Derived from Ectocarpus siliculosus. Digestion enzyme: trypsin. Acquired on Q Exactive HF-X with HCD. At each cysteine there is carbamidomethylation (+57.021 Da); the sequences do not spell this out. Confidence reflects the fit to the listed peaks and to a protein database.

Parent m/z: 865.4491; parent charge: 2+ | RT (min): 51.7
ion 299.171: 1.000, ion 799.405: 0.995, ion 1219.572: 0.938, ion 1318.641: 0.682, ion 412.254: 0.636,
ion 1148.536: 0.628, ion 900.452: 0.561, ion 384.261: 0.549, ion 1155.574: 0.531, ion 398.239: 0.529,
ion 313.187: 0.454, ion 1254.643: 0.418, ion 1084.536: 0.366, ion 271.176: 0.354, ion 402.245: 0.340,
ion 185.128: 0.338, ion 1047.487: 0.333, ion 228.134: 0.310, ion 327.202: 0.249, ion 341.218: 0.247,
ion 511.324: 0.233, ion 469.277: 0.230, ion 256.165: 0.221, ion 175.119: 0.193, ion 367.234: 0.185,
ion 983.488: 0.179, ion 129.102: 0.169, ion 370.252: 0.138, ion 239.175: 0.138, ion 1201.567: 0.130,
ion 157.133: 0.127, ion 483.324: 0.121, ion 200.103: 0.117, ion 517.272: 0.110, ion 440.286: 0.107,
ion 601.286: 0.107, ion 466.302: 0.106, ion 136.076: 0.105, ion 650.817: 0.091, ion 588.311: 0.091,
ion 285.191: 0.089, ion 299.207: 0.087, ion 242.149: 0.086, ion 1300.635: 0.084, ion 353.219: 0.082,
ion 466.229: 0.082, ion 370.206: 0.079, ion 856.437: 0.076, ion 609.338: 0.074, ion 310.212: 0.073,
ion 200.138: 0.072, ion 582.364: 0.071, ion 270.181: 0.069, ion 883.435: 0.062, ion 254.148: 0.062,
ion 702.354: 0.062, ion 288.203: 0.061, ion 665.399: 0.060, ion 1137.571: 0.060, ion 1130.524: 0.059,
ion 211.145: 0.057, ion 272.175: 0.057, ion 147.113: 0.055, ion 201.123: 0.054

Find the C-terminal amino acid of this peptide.
The residue is arginine (R).

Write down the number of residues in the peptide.
It has 17 residues.

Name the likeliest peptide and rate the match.
IAAGVVATM[+15.9949]TPNADNLR (99%)

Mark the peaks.
a2 at 157.133, y1 at 175.119, b2 at 185.128, int(AAG) at 200.103, int(NL-CO) at 200.138, int(NL) at 228.134, b3 at 256.165, int(VVA) at 270.181, y2-NH3 at 271.176, a4 at 285.191, y2 at 288.203, int(AAGV) at 299.171, b4 at 313.187, int(AGVV) at 327.202, a5 at 384.261, y3 at 402.245, b5 at 412.254, b6 at 511.324, y4 at 517.272, b7 at 582.364, y5 at 588.311, y11-H2O^2 at 601.286, y12-H2O^2 at 650.817, b8-H2O at 665.399, y6 at 702.354, y7 at 799.405, parent-H2O^2 at 856.437, y8 at 900.452, y9-CH4SO at 983.488, y9 at 1047.487, y10-CH4SO at 1084.536, y10-H2O at 1130.524, y10 at 1148.536, y11-CH4SO at 1155.574, y11-H2O at 1201.567, y11 at 1219.572, y12-CH4SO at 1254.643, y12-H2O at 1300.635, y12 at 1318.641